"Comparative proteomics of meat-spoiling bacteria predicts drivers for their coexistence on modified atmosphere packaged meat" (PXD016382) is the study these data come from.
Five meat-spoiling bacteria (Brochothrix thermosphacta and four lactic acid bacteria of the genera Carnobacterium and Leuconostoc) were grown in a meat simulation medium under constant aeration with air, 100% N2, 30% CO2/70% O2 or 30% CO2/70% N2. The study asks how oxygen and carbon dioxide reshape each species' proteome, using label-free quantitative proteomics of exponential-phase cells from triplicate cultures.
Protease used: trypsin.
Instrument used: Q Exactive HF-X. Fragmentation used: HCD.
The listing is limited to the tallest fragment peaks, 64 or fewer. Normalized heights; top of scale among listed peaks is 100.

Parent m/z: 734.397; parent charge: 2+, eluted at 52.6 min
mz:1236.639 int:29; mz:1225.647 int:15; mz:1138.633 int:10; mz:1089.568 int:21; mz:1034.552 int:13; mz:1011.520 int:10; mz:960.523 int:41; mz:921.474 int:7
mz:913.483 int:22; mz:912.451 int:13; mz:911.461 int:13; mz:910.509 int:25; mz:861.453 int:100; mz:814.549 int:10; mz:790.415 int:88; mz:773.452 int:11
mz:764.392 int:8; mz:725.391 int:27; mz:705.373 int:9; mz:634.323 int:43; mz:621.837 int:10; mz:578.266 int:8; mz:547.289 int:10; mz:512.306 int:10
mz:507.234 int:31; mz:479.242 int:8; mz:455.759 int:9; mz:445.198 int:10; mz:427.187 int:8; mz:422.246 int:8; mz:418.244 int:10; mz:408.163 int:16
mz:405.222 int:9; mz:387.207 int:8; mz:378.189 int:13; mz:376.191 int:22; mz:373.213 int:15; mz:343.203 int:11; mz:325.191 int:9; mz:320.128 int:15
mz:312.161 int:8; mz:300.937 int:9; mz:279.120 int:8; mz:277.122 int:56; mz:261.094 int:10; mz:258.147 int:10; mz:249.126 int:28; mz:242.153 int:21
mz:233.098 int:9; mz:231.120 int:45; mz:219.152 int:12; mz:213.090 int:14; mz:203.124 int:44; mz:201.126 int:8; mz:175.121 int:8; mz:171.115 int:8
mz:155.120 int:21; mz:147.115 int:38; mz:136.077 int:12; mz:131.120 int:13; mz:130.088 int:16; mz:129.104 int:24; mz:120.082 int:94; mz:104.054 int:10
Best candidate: ETVDIHDLGELVK
Match probability: 90%
Mods: none
Monoisotopic mass: 1466.7617 Da
Explained intensity: 16%
Backbone bonds with an ion: 5 of 12
Precursor neutral mass: 1466.779 Da
Order not fixed by the main ion series: E1-V3, D7-V12
Marked peaks:
mz:1236.639 int:29 = ?; mz:1225.647 int:15 = ?; mz:1138.633 int:10 = y10; mz:1089.568 int:21 = ?; mz:1034.552 int:13 = ?; mz:1011.520 int:10 = ?; mz:960.523 int:41 = ?; mz:921.474 int:7 = ?
mz:913.483 int:22 = ?; mz:912.451 int:13 = ?; mz:911.461 int:13 = ?; mz:910.509 int:25 = y8; mz:861.453 int:100 = ?; mz:814.549 int:10 = ?; mz:790.415 int:88 = ?; mz:773.452 int:11 = y7
mz:764.392 int:8 = ?; mz:725.391 int:27 = prec-H2O²⁺; mz:705.373 int:9 = ?; mz:634.323 int:43 = ?; mz:621.837 int:10 = ?; mz:578.266 int:8 = ?; mz:547.289 int:10 = ?; mz:512.306 int:10 = y9²⁺
mz:507.234 int:31 = ?; mz:479.242 int:8 = ?; mz:455.759 int:9 = y8²⁺; mz:445.198 int:10 = b4; mz:427.187 int:8 = b4-H2O; mz:422.246 int:8 = ?; mz:418.244 int:10 = ?; mz:408.163 int:16 = ?
mz:405.222 int:9 = ?; mz:387.207 int:8 = ?; mz:378.189 int:13 = ?; mz:376.191 int:22 = ?; mz:373.213 int:15 = ?; mz:343.203 int:11 = ?; mz:325.191 int:9 = ?; mz:320.128 int:15 = ?
mz:312.161 int:8 = b3-H2O; mz:300.937 int:9 = ?; mz:279.120 int:8 = ?; mz:277.122 int:56 = ?; mz:261.094 int:10 = ?; mz:258.147 int:10 = ?; mz:249.126 int:28 = ?; mz:242.153 int:21 = ?
mz:233.098 int:9 = ?; mz:231.120 int:45 = ?; mz:219.152 int:12 = ?; mz:213.090 int:14 = b2-H2O; mz:203.124 int:44 = ?; mz:201.126 int:8 = ?; mz:175.121 int:8 = ?; mz:171.115 int:8 = ?
mz:155.120 int:21 = ?; mz:147.115 int:38 = y1; mz:136.077 int:12 = ?; mz:131.120 int:13 = ?; mz:130.088 int:16 = y1-NH3; mz:129.104 int:24 = y1-H2O; mz:120.082 int:94 = ?; mz:104.054 int:10 = ?
Likely also present: VMFEVAGVSEATAR (2+), giving y1 175.121, b2 231.120, b3 378.189, y4 418.244, b4 507.234, y5 547.289, y6 634.323, y8 790.415, y9 861.453, y10 960.523, y11 1089.568, y12 1236.639